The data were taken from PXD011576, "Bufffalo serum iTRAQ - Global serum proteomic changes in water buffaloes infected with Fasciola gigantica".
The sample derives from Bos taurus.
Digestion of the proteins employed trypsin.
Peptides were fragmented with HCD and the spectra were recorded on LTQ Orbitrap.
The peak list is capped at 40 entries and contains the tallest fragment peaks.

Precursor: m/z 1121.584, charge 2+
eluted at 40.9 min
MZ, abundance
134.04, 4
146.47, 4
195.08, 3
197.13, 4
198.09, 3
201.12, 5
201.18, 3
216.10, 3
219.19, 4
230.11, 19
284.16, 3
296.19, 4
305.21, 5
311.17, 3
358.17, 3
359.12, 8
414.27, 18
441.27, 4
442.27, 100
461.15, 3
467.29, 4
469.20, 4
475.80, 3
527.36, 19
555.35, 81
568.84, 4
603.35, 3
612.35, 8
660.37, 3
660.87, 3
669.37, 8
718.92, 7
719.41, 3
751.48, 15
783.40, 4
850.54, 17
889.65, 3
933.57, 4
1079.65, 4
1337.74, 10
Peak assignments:
b1	442.27
b2	555.35
internal-TQ	230.11
a2	527.36
a1	414.27
b5	850.54
b4	751.48
b10	1337.74
y3-H2O	359.12
b9^2	612.35
b10^2	669.37
internal-VT	201.12
internal-PVV	296.19
y1	134.04
internal-PV	197.13
b7	1079.65
b6-H2O	933.57
b10-NH3^2	660.87
internal-GSNV	358.17
b9-H2O^2	603.35
internal-QS	216.10
b10-H2O^2	660.37
internal-QS-H2O	198.09
y4-NH3	461.15
Candidate: [iTRAQ8plex]-HIPVVTQGSNVQSLTQDD (secure)
Modified residues: an iTRAQ 8-plex tag on the N-terminus
Formula: C88[13C]7H156N27[15N]O34
Monoisotopic mass: 2241.1544 Da
Intensity explained: 85%
Cleavages seen: 8 of 17
Protein: Complement C3 (C3, Q2UVX4)
Location: 385-402
Protein's organism: Bos taurus
Neutral mass: 2241.153 Da
Specificity: one end was not made by the enzyme
Order not fixed by the main ion series: P3-V4, T6-Q7, G8-S9, V11-D17